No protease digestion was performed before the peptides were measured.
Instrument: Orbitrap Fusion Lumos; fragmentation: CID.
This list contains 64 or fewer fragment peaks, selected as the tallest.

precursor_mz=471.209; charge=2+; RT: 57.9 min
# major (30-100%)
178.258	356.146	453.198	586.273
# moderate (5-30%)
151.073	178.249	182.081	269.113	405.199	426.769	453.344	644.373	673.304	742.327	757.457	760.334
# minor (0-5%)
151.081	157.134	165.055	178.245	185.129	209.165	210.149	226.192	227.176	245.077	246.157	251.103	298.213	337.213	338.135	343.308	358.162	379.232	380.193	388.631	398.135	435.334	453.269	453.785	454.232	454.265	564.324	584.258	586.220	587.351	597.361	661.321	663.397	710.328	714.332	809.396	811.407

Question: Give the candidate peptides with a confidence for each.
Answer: DEIDISSY, 99%

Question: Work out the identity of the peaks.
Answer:
mz,ion
182.08,y1
245.08,b2
251.10,y2-H2O
269.11,y2
338.14,y3-H2O
356.15,y3
358.16,b3
584.26,y5
586.27,b5
673.30,b6
742.33,b7-H2O
760.33,b7